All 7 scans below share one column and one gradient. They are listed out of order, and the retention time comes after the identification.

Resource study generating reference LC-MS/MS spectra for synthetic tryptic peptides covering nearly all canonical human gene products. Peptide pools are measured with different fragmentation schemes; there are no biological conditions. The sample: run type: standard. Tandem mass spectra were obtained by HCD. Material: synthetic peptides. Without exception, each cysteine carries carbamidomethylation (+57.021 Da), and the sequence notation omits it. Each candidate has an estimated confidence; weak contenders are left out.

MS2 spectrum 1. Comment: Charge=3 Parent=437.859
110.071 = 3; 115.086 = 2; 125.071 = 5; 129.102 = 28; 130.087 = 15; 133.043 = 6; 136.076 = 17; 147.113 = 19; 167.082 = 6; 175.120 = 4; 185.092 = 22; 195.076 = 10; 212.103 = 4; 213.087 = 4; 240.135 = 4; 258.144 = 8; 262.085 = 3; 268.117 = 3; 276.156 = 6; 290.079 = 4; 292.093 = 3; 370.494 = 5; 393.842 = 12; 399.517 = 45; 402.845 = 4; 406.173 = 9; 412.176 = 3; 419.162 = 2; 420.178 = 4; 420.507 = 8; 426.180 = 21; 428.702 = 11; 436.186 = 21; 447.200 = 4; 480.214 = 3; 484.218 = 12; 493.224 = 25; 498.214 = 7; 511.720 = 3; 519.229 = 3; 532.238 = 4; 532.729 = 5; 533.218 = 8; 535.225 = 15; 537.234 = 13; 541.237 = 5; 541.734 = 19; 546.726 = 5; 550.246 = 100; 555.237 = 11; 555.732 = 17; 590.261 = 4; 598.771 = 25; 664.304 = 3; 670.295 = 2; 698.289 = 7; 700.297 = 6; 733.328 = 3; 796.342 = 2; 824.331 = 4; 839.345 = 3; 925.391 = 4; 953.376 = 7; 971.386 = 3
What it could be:
1. DPNERYTCEK | confident
Marked peaks:
110.071 = 3 "none"; 115.086 = 2 "none"; 125.071 = 5 "none"; 129.102 = 28 "y1-H2O"; 130.087 = 15 "y1-NH3"; 133.043 = 6 "imm(C(cam))"; 136.076 = 17 "imm(Y)"; 147.113 = 19 "y1"; 167.082 = 6 "none"; 175.120 = 4 "none"; 185.092 = 22 "a2"; 195.076 = 10 "b2-H2O"; 212.103 = 4 "int PN"; 213.087 = 4 "b2"; 240.135 = 4 "none"; 258.144 = 8 "y2-H2O"; 262.085 = 3 "int TC"; 268.117 = 3 "none"; 276.156 = 6 "y2"; 290.079 = 4 "int CE"; 292.093 = 3 "none"; 370.494 = 5 "none"; 393.842 = 12 "none"; 399.517 = 45 "y9³⁺"; 402.845 = 4 "none"; 406.173 = 9 "none"; 412.176 = 3 "none"; 419.162 = 2 "y3-NH3"; 420.178 = 4 "none"; 420.507 = 8 "none"; 426.180 = 21 "none"; 428.702 = 11 "y6²⁺"; 436.186 = 21 "y3"; 447.200 = 4 "none"; 480.214 = 3 "none"; 484.218 = 12 "y7-H2O²⁺"; 493.224 = 25 "y7²⁺"; 498.214 = 7 "none"; 511.720 = 3 "none"; 519.229 = 3 "none"; 532.238 = 4 "none"; 532.729 = 5 "none"; 533.218 = 8 "none"; 535.225 = 15 "none"; 537.234 = 13 "y4"; 541.237 = 5 "y8-H2O²⁺"; 541.734 = 19 "y8-NH3²⁺"; 546.726 = 5 "none"; 550.246 = 100 "y8²⁺"; 555.237 = 11 "none"; 555.732 = 17 "none"; 590.261 = 4 "y9-NH3²⁺"; 598.771 = 25 "y9²⁺"; 664.304 = 3 "none"; 670.295 = 2 "none"; 698.289 = 7 "none"; 700.297 = 6 "y5"; 733.328 = 3 "none"; 796.342 = 2 "none"; 824.331 = 4 "none"; 839.345 = 3 "none"; 925.391 = 4 "none"; 953.376 = 7 "none"; 971.386 = 3 "none"
RT: 12.8 min

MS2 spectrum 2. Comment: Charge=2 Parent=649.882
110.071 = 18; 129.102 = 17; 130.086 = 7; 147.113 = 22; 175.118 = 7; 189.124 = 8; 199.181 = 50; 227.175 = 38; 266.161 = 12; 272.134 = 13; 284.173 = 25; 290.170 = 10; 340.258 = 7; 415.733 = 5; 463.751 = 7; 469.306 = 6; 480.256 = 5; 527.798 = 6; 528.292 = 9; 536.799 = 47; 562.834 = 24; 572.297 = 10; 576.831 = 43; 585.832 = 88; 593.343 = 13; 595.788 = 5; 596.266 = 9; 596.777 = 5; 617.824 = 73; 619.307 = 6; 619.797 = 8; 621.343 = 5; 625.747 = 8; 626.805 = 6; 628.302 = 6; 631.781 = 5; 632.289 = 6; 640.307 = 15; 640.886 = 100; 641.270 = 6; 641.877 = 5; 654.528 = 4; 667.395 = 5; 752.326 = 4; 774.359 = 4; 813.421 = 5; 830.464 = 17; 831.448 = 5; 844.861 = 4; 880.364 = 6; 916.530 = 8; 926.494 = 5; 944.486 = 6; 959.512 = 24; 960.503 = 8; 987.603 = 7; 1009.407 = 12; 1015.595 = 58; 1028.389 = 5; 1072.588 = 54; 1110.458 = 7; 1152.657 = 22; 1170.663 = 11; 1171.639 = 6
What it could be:
1. IILEYRQVHK | confident
Marked peaks:
110.071 = 18 "imm(H)"; 129.102 = 17 "y1-H2O"; 130.086 = 7 "y1-NH3"; 147.113 = 22 "y1"; 175.118 = 7 "none"; 189.124 = 8 "none"; 199.181 = 50 "a2"; 227.175 = 38 "b2"; 266.161 = 12 "y2-H2O"; 272.134 = 13 "none"; 284.173 = 25 "y2"; 290.170 = 10 "none"; 340.258 = 7 "b3"; 415.733 = 5 "y6²⁺"; 463.751 = 7 "none"; 469.306 = 6 "b4"; 480.256 = 5 "y7²⁺"; 527.798 = 6 "y8-H2O²⁺"; 528.292 = 9 "y8-NH3²⁺"; 536.799 = 47 "y8²⁺"; 562.834 = 24 "none"; 572.297 = 10 "none"; 576.831 = 43 "b9²⁺"; 585.832 = 88 "none"; 593.343 = 13 "y9²⁺"; 595.788 = 5 "none"; 596.266 = 9 "none"; 596.777 = 5 "none"; 617.824 = 73 "none"; 619.307 = 6 "none"; 619.797 = 8 "none"; 621.343 = 5 "none"; 625.747 = 8 "none"; 626.805 = 6 "none"; 628.302 = 6 "none"; 631.781 = 5 "none"; 632.289 = 6 "none"; 640.307 = 15 "none"; 640.886 = 100 "parent-H2O²⁺"; 641.270 = 6 "none"; 641.877 = 5 "none"; 654.528 = 4 "none"; 667.395 = 5 "y5"; 752.326 = 4 "none"; 774.359 = 4 "none"; 813.421 = 5 "none"; 830.464 = 17 "y6"; 831.448 = 5 "none"; 844.861 = 4 "none"; 880.364 = 6 "none"; 916.530 = 8 "b7"; 926.494 = 5 "none"; 944.486 = 6 "none"; 959.512 = 24 "y7"; 960.503 = 8 "none"; 987.603 = 7 "a8"; 1009.407 = 12 "none"; 1015.595 = 58 "b8"; 1028.389 = 5 "none"; 1072.588 = 54 "y8"; 1110.458 = 7 "none"; 1152.657 = 22 "b9"; 1170.663 = 11 "none"; 1171.639 = 6 "none"
RT: 24.2 min

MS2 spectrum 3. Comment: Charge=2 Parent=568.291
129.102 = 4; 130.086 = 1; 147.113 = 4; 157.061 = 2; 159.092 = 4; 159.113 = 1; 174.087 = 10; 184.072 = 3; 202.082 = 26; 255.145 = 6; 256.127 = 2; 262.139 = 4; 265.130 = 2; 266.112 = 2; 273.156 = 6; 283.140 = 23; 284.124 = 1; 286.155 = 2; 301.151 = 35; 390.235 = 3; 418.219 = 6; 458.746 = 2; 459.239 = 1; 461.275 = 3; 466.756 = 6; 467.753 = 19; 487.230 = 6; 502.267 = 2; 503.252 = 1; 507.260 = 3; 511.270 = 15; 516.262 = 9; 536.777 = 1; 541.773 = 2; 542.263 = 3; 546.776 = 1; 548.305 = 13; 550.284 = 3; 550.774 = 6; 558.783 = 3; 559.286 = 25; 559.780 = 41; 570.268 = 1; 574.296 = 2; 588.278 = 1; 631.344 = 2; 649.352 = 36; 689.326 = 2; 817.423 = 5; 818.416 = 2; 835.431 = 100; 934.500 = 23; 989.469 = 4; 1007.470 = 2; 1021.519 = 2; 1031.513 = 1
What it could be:
1. NSVWTSAKDK | confident
Marked peaks:
129.102 = 4 "y1-H2O"; 130.086 = 1 "y1-NH3"; 147.113 = 4 "y1"; 157.061 = 2 "none"; 159.092 = 4 "imm(W)"; 159.113 = 1 "none"; 174.087 = 10 "a2"; 184.072 = 3 "b2-H2O"; 202.082 = 26 "b2"; 255.145 = 6 "none"; 256.127 = 2 "none"; 262.139 = 4 "y2"; 265.130 = 2 "none"; 266.112 = 2 "none"; 273.156 = 6 "a3"; 283.140 = 23 "b3-H2O"; 284.124 = 1 "b3-NH3"; 286.155 = 2 "int VW"; 301.151 = 35 "b3"; 390.235 = 3 "y3"; 418.219 = 6 "y7²⁺"; 458.746 = 2 "y8-H2O²⁺"; 459.239 = 1 "y8-NH3²⁺"; 461.275 = 3 "y4"; 466.756 = 6 "none"; 467.753 = 19 "y8²⁺"; 487.230 = 6 "b4"; 502.267 = 2 "y9-H2O²⁺"; 503.252 = 1 "none"; 507.260 = 3 "none"; 511.270 = 15 "y9²⁺"; 516.262 = 9 "none"; 536.777 = 1 "none"; 541.773 = 2 "none"; 542.263 = 3 "none"; 546.776 = 1 "none"; 548.305 = 13 "y5"; 550.284 = 3 "none"; 550.774 = 6 "none"; 558.783 = 3 "none"; 559.286 = 25 "parent-H2O²⁺"; 559.780 = 41 "parent-NH3²⁺"; 570.268 = 1 "b5-H2O"; 574.296 = 2 "none"; 588.278 = 1 "b5"; 631.344 = 2 "y6-H2O"; 649.352 = 36 "y6"; 689.326 = 2 "none"; 817.423 = 5 "y7-H2O"; 818.416 = 2 "none"; 835.431 = 100 "y7"; 934.500 = 23 "y8"; 989.469 = 4 "b9"; 1007.470 = 2 "none"; 1021.519 = 2 "none"; 1031.513 = 1 "none"
RT: 17.7 min

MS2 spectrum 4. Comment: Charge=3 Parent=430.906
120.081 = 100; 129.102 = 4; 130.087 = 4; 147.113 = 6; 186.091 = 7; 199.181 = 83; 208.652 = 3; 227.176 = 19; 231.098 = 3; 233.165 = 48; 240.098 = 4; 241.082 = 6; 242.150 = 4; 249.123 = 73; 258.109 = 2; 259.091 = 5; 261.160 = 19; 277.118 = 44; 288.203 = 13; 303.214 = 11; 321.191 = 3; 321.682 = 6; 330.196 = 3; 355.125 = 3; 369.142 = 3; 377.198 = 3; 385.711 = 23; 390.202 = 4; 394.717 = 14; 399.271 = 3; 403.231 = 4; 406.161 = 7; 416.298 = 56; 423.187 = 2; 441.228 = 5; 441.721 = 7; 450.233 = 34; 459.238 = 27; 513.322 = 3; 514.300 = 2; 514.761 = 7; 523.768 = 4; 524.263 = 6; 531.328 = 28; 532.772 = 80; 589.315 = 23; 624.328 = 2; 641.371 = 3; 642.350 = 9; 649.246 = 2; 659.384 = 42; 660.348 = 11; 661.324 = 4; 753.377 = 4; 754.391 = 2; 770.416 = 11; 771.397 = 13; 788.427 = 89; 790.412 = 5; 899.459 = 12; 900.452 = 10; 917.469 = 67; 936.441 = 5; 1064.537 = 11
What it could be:
1. ILFEEQDLRK | confident
Marked peaks:
120.081 = 100 "imm(F)"; 129.102 = 4 "y1-H2O"; 130.087 = 4 "y1-NH3"; 147.113 = 6 "y1"; 186.091 = 7 "none"; 199.181 = 83 "a2"; 208.652 = 3 "y3²⁺"; 227.176 = 19 "b2"; 231.098 = 3 "int EE-CO"; 233.165 = 48 "int LF-CO"; 240.098 = 4 "int EQ-H2O"; 241.082 = 6 "int EE-H2O"; 242.150 = 4 "none"; 249.123 = 73 "int FE-CO"; 258.109 = 2 "int EQ"; 259.091 = 5 "int EE"; 261.160 = 19 "int LF"; 277.118 = 44 "int FE"; 288.203 = 13 "none"; 303.214 = 11 "y2"; 321.191 = 3 "y5-H2O²⁺"; 321.682 = 6 "y5-NH3²⁺"; 330.196 = 3 "y5²⁺"; 355.125 = 3 "none"; 369.142 = 3 "none"; 377.198 = 3 "none"; 385.711 = 23 "y6-H2O²⁺"; 390.202 = 4 "int LFE"; 394.717 = 14 "y6²⁺"; 399.271 = 3 "y3-NH3"; 403.231 = 4 "none"; 406.161 = 7 "int FEE"; 416.298 = 56 "y3"; 423.187 = 2 "none"; 441.228 = 5 "none"; 441.721 = 7 "none"; 450.233 = 34 "y7-H2O²⁺"; 459.238 = 27 "y7²⁺"; 513.322 = 3 "none"; 514.300 = 2 "y4-NH3"; 514.761 = 7 "none"; 523.768 = 4 "y8-H2O²⁺"; 524.263 = 6 "y8-NH3²⁺"; 531.328 = 28 "y4"; 532.772 = 80 "y8²⁺"; 589.315 = 23 "y9²⁺"; 624.328 = 2 "none"; 641.371 = 3 "y5-H2O"; 642.350 = 9 "none"; 649.246 = 2 "none"; 659.384 = 42 "y5"; 660.348 = 11 "none"; 661.324 = 4 "none"; 753.377 = 4 "none"; 754.391 = 2 "none"; 770.416 = 11 "y6-H2O"; 771.397 = 13 "y6-NH3"; 788.427 = 89 "y6"; 790.412 = 5 "none"; 899.459 = 12 "y7-H2O"; 900.452 = 10 "none"; 917.469 = 67 "y7"; 936.441 = 5 "none"; 1064.537 = 11 "y8"
RT: 32.2 min

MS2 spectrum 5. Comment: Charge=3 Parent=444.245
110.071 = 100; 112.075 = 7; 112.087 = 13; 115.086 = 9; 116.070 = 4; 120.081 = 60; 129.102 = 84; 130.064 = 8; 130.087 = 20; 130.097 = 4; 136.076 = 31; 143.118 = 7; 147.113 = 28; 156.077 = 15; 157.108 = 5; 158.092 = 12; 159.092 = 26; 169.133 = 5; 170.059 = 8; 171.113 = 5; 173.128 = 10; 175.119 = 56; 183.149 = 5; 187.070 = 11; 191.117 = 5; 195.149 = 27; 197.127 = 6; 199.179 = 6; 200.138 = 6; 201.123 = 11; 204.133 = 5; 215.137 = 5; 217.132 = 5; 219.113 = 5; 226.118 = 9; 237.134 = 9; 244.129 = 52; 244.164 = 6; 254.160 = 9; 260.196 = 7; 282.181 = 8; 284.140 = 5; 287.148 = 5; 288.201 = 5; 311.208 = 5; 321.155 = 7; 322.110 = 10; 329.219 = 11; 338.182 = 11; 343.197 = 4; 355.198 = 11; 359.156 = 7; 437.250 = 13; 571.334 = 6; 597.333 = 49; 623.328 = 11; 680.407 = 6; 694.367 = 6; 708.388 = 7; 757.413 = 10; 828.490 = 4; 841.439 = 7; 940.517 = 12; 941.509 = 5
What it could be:
1. HPRVFAWVYR | confident
Marked peaks:
110.071 = 100 "imm(H)"; 112.075 = 7 "none"; 112.087 = 13 "imm(R-NH3)"; 115.086 = 9 "none"; 116.070 = 4 "none"; 120.081 = 60 "imm(F)"; 129.102 = 84 "none"; 130.064 = 8 "none"; 130.087 = 20 "none"; 130.097 = 4 "none"; 136.076 = 31 "imm(Y)"; 143.118 = 7 "none"; 147.113 = 28 "none"; 156.077 = 15 "none"; 157.108 = 5 "y1-H2O"; 158.092 = 12 "y1-NH3"; 159.092 = 26 "imm(W)"; 169.133 = 5 "none"; 170.059 = 8 "none"; 171.113 = 5 "none"; 173.128 = 10 "none"; 175.119 = 56 "y1"; 183.149 = 5 "none"; 187.070 = 11 "none"; 191.117 = 5 "int FA-CO"; 195.149 = 27 "none"; 197.127 = 6 "none"; 199.179 = 6 "none"; 200.138 = 6 "none"; 201.123 = 11 "none"; 204.133 = 5 "none"; 215.137 = 5 "none"; 217.132 = 5 "none"; 219.113 = 5 "int FA"; 226.118 = 9 "none"; 237.134 = 9 "b4-NH3²⁺"; 244.129 = 52 "none"; 244.164 = 6 "none"; 254.160 = 9 "int PR"; 260.196 = 7 "none"; 282.181 = 8 "none"; 284.140 = 5 "none"; 287.148 = 5 "none"; 288.201 = 5 "none"; 311.208 = 5 "none"; 321.155 = 7 "y2-NH3"; 322.110 = 10 "none"; 329.219 = 11 "none"; 338.182 = 11 "y2"; 343.197 = 4 "none"; 355.198 = 11 "none"; 359.156 = 7 "none"; 437.250 = 13 "y3"; 571.334 = 6 "int PRVFA"; 597.333 = 49 "y9²⁺"; 623.328 = 11 "y4"; 680.407 = 6 "none"; 694.367 = 6 "y5"; 708.388 = 7 "b6"; 757.413 = 10 "int PRVFAW"; 828.490 = 4 "none"; 841.439 = 7 "y6"; 940.517 = 12 "none"; 941.509 = 5 "none"
RT: 35.0 min

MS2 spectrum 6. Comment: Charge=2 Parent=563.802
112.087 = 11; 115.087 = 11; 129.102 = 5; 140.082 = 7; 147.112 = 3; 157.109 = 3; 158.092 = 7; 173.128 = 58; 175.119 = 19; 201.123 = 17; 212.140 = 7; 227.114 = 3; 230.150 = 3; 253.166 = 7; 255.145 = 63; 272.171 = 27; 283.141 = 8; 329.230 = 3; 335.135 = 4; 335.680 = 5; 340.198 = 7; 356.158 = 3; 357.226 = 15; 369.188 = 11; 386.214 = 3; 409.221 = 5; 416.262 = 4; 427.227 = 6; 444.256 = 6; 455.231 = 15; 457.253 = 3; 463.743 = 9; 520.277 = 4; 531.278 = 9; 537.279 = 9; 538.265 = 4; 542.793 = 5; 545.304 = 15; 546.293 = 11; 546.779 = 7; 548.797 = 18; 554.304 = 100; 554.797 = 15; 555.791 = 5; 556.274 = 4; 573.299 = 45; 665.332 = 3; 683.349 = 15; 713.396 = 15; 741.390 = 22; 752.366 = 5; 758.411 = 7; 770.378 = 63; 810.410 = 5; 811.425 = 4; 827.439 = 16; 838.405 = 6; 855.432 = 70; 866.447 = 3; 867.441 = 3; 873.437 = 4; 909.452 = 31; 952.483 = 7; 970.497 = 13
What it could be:
1. SLRSEPANPR | confident
Marked peaks:
112.087 = 11 "imm(R-NH3)"; 115.087 = 11 "none"; 129.102 = 5 "none"; 140.082 = 7 "none"; 147.112 = 3 "none"; 157.109 = 3 "y1-H2O"; 158.092 = 7 "y1-NH3"; 173.128 = 58 "a2"; 175.119 = 19 "y1"; 201.123 = 17 "b2"; 212.140 = 7 "none"; 227.114 = 3 "none"; 230.150 = 3 "none"; 253.166 = 7 "none"; 255.145 = 63 "y2-NH3"; 272.171 = 27 "y2"; 283.141 = 8 "int PAN"; 329.230 = 3 "a3"; 335.135 = 4 "none"; 335.680 = 5 "b6²⁺"; 340.198 = 7 "b3-NH3"; 356.158 = 3 "none"; 357.226 = 15 "b3"; 369.188 = 11 "y3-NH3"; 386.214 = 3 "y3"; 409.221 = 5 "none"; 416.262 = 4 "a4"; 427.227 = 6 "b4-NH3"; 444.256 = 6 "b4"; 455.231 = 15 "y8-NH3²⁺"; 457.253 = 3 "y4"; 463.743 = 9 "y8²⁺"; 520.277 = 4 "none"; 531.278 = 9 "none"; 537.279 = 9 "y5-NH3"; 538.265 = 4 "none"; 542.793 = 5 "none"; 545.304 = 15 "a5"; 546.293 = 11 "none"; 546.779 = 7 "none"; 548.797 = 18 "none"; 554.304 = 100 "y5"; 554.797 = 15 "parent-H2O²⁺"; 555.791 = 5 "none"; 556.274 = 4 "b5-NH3"; 573.299 = 45 "b5"; 665.332 = 3 "y6-H2O"; 683.349 = 15 "y6"; 713.396 = 15 "a7"; 741.390 = 22 "b7"; 752.366 = 5 "y7-H2O"; 758.411 = 7 "none"; 770.378 = 63 "y7"; 810.410 = 5 "none"; 811.425 = 4 "none"; 827.439 = 16 "a8"; 838.405 = 6 "b8-NH3"; 855.432 = 70 "b8"; 866.447 = 3 "none"; 867.441 = 3 "none"; 873.437 = 4 "none"; 909.452 = 31 "y8-NH3"; 952.483 = 7 "b9"; 970.497 = 13 "none"
RT: 12.5 min

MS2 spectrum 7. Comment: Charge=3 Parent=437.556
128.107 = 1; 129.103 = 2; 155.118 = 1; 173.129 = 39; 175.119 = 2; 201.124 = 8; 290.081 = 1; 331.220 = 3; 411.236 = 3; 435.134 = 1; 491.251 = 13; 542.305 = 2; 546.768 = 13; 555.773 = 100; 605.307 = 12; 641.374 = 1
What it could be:
1. TVECYVVERR | confident
Marked peaks:
128.107 = 1 "none"; 129.103 = 2 "none"; 155.118 = 1 "none"; 173.129 = 39 "a2"; 175.119 = 2 "y1"; 201.124 = 8 "b2"; 290.081 = 1 "int EC"; 331.220 = 3 "y2"; 411.236 = 3 "y6²⁺"; 435.134 = 1 "none"; 491.251 = 13 "y7²⁺"; 542.305 = 2 "y4-NH3"; 546.768 = 13 "y8-H2O²⁺"; 555.773 = 100 "y8²⁺"; 605.307 = 12 "y9²⁺"; 641.374 = 1 "y5-NH3"
RT: 22.6 min